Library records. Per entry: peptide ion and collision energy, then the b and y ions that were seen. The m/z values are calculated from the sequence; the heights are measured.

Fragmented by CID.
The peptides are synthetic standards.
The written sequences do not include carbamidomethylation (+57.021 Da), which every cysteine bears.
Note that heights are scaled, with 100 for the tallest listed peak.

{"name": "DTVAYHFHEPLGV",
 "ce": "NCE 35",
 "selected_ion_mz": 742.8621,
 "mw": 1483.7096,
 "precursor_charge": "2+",
 "mzs": [288.192, 316.150, 385.245, 387.187, 468.240, 514.287, 550.251, 550.743, 585.291, 599.270, 634.825, 651.346, 655.812, 684.323, 685.349, 687.310, 798.414, 834.378, 935.473, 971.437, 1098.537, 1100.480, 1169.574, 1197.532, 1268.642],
 "intensities": [2, 4, 39, 6, 2, 9, 7, 15, 5, 39, 19, 8, 89, 100, 33, 25, 10, 8, 19, 20, 13, 80, 8, 2, 2],
 "ann": ["y_3", "b_3", "y_4", "b_4", "y_8^2", "y_5", "b_5", "b_9^2", "y_10^2", "b_10^2", "y_11^2", "y_6", "b_11^2", "b_12^2", "y_12^2", "b_6", "y_7", "b_7", "y_8", "b_8", "y_9", "b_9", "y_10", "b_10", "y_11"]}

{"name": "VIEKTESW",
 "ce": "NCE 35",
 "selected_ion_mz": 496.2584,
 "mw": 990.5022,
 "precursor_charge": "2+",
 "mzs": [205.097, 213.160, 292.129, 342.202, 394.213, 446.724, 470.297, 522.219, 650.314, 700.388, 779.357, 787.420, 892.441],
 "intensities": [11, 28, 7, 4, 2, 6, 2, 1, 11, 7, 100, 18, 4],
 "ann": ["y_1", "b_2", "y_2", "b_3", "b_7^2", "y_7^2", "b_4", "y_4", "y_5", "b_6", "y_6", "b_7", "y_7"]}

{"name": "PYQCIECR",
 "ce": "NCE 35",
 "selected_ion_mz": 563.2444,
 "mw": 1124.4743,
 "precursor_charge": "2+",
 "mzs": [175.119, 261.123, 335.150, 389.182, 433.186, 464.192, 514.718, 549.213, 577.276, 662.297, 737.307, 791.339, 865.365, 951.370, 1028.429],
 "intensities": [2, 26, 37, 30, 7, 31, 13, 9, 20, 8, 74, 15, 100, 3, 20],
 "ann": ["y_1", "b_2", "y_2", "b_3", "y_6^2", "y_3", "y_7^2", "b_4", "y_4", "b_5", "y_5", "b_6", "y_6", "b_7", "y_7"]}

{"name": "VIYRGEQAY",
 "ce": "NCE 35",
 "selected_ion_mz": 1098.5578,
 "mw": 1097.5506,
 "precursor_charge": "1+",
 "mzs": [376.223, 510.219, 532.324, 589.346, 718.388, 723.342, 846.447, 886.405, 917.484, 999.489],
 "intensities": [3, 2, 38, 9, 100, 9, 30, 13, 45, 2],
 "ann": ["b_3", "y_4", "b_4", "b_5", "b_6", "y_6", "b_7", "y_7", "b_8", "y_8"]}

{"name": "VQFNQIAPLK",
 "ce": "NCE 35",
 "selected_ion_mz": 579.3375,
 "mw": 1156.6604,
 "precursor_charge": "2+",
 "mzs": [228.134, 260.197, 357.250, 375.203, 428.287, 465.774, 489.246, 529.803, 541.371, 617.304, 669.429, 730.388, 783.472, 801.425, 930.541, 1011.562],
 "intensities": [25, 1, 52, 6, 34, 2, 2, 13, 9, 4, 5, 16, 19, 29, 100, 7],
 "ann": ["b_2", "y_2", "y_3", "b_3", "y_4", "y_8^2", "b_4", "y_9^2", "y_5", "b_5", "y_6", "b_6", "y_7", "b_7", "y_8", "b_9"]}

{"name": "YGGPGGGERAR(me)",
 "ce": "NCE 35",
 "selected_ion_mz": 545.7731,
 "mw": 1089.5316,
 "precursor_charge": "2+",
 "mzs": [189.135, 221.092, 260.172, 278.114, 301.672, 330.183, 358.694, 375.166, 407.220, 416.273, 432.188, 435.731, 451.709, 464.241, 489.209, 545.315, 602.337, 659.358, 675.273, 716.380, 813.433, 831.374, 870.454, 902.411, 927.476],
 "intensities": [53, 19, 22, 17, 5, 16, 5, 7, 85, 86, 10, 100, 5, 70, 15, 1, 8, 10, 29, 8, 4, 37, 5, 62, 2],
 "ann": ["y_1", "b_2", "y_2", "b_3", "y_5^2", "y_6^2", "y_7^2", "b_4", "y_8^2", "y_3", "b_5", "y_9^2", "b_10^2", "y_10^2", "b_6", "y_4", "y_5", "y_6", "b_8", "y_7", "y_8", "b_9", "y_9", "b_10", "y_10"]}

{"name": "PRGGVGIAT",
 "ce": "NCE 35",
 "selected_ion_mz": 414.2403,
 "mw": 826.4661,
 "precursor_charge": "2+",
 "mzs": [120.066, 191.103, 254.161, 319.193, 354.711, 361.208, 467.272, 524.294, 574.320, 637.378, 708.415],
 "intensities": [5, 31, 3, 25, 100, 2, 8, 11, 1, 100, 47],
 "ann": ["y_1", "y_2", "b_2", "b_7^2", "b_8^2", "y_4", "b_5", "b_6", "y_7", "b_7", "b_8"]}

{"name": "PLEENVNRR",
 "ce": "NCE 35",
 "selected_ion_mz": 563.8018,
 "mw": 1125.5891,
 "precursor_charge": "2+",
 "mzs": [175.119, 211.144, 329.691, 331.220, 340.187, 394.212, 445.263, 458.733, 469.229, 476.746, 515.275, 544.331, 583.272, 658.374, 682.341, 787.417, 796.384, 916.460, 952.485],
 "intensities": [20, 27, 40, 2, 20, 100, 7, 24, 27, 7, 22, 9, 4, 22, 7, 7, 2, 4, 33],
 "ann": ["y_1", "b_2", "y_5^2", "y_2", "b_3", "y_6^2", "y_3", "y_7^2", "b_4", "b_8^2", "y_8^2", "y_4", "b_5", "y_5", "b_6", "y_6", "b_7", "y_7", "b_8"]}

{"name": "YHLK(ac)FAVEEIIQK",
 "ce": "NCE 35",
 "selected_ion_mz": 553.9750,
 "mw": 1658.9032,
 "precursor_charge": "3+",
 "mzs": [275.171, 366.197, 380.216, 388.255, 401.716, 414.214, 429.750, 451.250, 465.269, 501.340, 515.771, 538.803, 580.293, 584.319, 630.382, 636.835, 680.398, 693.377, 731.388, 748.927, 757.406, 759.425, 802.425, 858.493, 901.493, 929.530, 1030.536, 1159.578, 1272.662],
 "intensities": [10, 3, 11, 27, 58, 2, 23, 100, 5, 23, 50, 4, 29, 6, 35, 31, 2, 38, 9, 3, 92, 84, 38, 25, 21, 2, 3, 2, 2],
 "ann": ["y_2", "b_5^2", "y_6^2", "y_3", "b_6^2", "b_3", "y_7^2", "b_7^2", "y_8^2", "y_4", "b_8^2", "y_9^2", "b_9^2", "b_4", "y_5", "b_10^2", "y_11^2", "b_11^2", "b_5", "y_12^2", "b_12^2", "y_6", "b_6", "y_7", "b_7", "y_8", "b_8", "b_9", "b_10"]}

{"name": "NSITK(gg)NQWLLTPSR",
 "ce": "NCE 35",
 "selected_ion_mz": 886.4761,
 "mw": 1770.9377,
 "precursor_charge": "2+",
 "mzs": [262.151, 315.166, 359.204, 416.214, 460.251, 543.770, 573.336, 658.352, 678.873, 686.420, 729.397, 772.395, 785.939, 799.420, 829.455, 872.499, 900.453, 1000.557, 1086.533, 1114.600, 1199.617, 1312.701, 1356.738, 1413.749, 1457.786, 1510.801, 1597.833],
 "intensities": [1, 4, 91, 17, 100, 1, 55, 9, 4, 46, 28, 10, 17, 1, 29, 28, 6, 19, 17, 37, 26, 70, 14, 83, 18, 1, 3],
 "ann": ["y_2", "b_3", "y_3", "b_4", "y_4", "b_8^2", "y_5", "b_5", "y_10^2", "y_6", "y_11^2", "b_6", "y_12^2", "b_13^2", "y_13^2", "y_7", "b_7", "y_8", "b_8", "y_9", "b_9", "b_10", "y_10", "b_11", "y_11", "b_12", "b_13"]}

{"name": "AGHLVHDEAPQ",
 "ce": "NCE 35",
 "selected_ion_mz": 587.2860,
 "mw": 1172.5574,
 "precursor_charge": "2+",
 "mzs": [244.129, 266.125, 315.166, 379.209, 465.725, 478.277, 514.251, 523.257, 551.767, 559.236, 615.336, 696.295, 730.363, 795.363, 859.406, 908.447, 930.443],
 "intensities": [48, 2, 6, 3, 9, 7, 20, 9, 5, 2, 4, 5, 4, 5, 13, 3, 100],
 "ann": ["y_2", "b_3", "y_3", "b_4", "b_9^2", "b_5", "b_10^2", "y_9^2", "y_10^2", "y_5", "b_6", "y_6", "b_7", "y_7", "b_8", "y_8", "b_9"]}

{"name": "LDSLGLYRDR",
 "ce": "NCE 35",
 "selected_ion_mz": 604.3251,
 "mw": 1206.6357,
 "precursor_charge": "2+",
 "mzs": [175.119, 316.150, 390.212, 446.754, 490.270, 547.783, 762.403, 1033.531],
 "intensities": [4, 1, 2, 2, 100, 2, 6, 21],
 "ann": ["y_1", "b_3", "y_6^2", "y_7^2", "y_8^2", "y_9^2", "b_7", "b_9"]}

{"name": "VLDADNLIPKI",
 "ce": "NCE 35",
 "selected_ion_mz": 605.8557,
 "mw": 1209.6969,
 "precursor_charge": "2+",
 "mzs": [213.160, 260.197, 328.187, 357.250, 399.224, 470.334, 514.251, 540.308, 556.322, 583.418, 697.461, 741.378, 812.488, 854.462, 883.525, 951.515, 998.552, 1079.609],
 "intensities": [4, 5, 3, 100, 2, 13, 3, 8, 2, 6, 2, 10, 4, 71, 4, 2, 23, 1],
 "ann": ["b_2", "y_2", "b_3", "y_3", "b_4", "y_4", "b_5", "b_10^2", "y_10^2", "y_5", "y_6", "b_7", "y_7", "b_8", "y_8", "b_9", "y_9", "b_10"]}

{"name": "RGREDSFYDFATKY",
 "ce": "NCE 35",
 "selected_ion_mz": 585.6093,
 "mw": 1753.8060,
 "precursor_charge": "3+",
 "mzs": [182.081, 307.654, 310.176, 411.224, 482.261, 506.236, 527.748, 563.749, 571.264, 614.300, 628.777, 629.329, 637.283, 672.802, 701.333, 723.326, 787.373, 848.401, 1141.520],
 "intensities": [2, 28, 6, 4, 3, 3, 1, 100, 3, 4, 1, 14, 14, 40, 35, 93, 47, 3, 6],
 "ann": ["y_1", "b_5^2", "y_2", "y_3", "y_4", "b_8^2", "y_8^2", "b_9^2", "y_9^2", "b_5", "y_10^2", "y_5", "b_10^2", "b_11^2", "b_6", "b_12^2", "b_13^2", "b_7", "y_9"]}